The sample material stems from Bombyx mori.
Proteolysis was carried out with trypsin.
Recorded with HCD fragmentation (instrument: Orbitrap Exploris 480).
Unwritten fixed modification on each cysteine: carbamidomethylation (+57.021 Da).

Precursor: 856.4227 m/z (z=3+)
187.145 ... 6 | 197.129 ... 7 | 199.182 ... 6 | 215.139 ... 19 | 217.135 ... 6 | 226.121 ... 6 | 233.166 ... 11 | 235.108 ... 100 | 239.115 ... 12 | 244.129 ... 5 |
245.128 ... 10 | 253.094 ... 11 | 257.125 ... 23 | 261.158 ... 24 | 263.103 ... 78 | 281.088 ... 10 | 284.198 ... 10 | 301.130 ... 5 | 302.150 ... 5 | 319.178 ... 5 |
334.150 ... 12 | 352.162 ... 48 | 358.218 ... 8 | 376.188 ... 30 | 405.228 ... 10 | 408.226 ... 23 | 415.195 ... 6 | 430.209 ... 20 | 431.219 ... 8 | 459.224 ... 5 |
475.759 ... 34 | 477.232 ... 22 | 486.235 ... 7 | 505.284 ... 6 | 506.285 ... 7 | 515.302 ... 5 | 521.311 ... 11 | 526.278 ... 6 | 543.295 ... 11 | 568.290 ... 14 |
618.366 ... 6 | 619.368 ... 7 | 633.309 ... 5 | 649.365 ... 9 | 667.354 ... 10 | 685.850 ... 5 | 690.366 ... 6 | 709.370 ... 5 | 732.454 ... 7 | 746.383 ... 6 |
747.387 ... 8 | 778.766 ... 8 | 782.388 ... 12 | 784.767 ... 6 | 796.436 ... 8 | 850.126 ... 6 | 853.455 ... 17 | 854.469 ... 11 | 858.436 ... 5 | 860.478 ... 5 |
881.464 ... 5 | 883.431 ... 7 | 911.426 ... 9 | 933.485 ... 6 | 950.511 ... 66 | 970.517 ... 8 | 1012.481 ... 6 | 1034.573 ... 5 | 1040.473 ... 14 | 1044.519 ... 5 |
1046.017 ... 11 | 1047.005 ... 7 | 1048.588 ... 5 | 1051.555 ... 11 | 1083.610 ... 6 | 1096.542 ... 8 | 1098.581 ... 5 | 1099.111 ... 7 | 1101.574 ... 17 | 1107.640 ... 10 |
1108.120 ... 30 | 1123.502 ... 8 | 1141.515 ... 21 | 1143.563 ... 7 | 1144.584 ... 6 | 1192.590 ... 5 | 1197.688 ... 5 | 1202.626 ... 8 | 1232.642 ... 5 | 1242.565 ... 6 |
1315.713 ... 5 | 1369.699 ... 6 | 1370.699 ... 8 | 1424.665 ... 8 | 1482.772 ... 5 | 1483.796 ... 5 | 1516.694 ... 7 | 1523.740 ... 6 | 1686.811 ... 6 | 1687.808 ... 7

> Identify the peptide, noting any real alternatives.
DFLTPVAHYVDEETPGFQIFNK
Estimated probability: 99%
Not ruled out: none

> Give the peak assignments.
261.158,y2
408.226,y3
521.311,y4
649.365,y5
796.436,y6
853.455,y7
950.511,y8
475.759,y8^2
1051.555,y9
526.278,y9^2
1424.665,y12
1523.740,y13
1686.811,y14
1046.017,y18^2
1096.542,y19^2
263.103,b2
376.188,b3
477.232,b4
881.464,b8
1044.519,b9
1143.563,b10
1516.694,b13
244.129,y2-17
933.485,y8-17
1144.584,y20-17^2
459.224,b4-18
235.108,a2
187.145,internal LT-28
197.129,internal PV
215.139,internal LT
301.130,internal HY
302.150,internal PGF
405.228,internal PVAH
430.209,internal PGFQ
543.295,internal PGFQI
568.290,internal PVAHY
667.354,internal PVAHYV
690.366,internal PGFQIF
1687.808,y14 isotope

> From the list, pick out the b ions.
b2, b3, b4, b8, b9, b10 and b13.

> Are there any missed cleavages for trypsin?
The peptide contains none.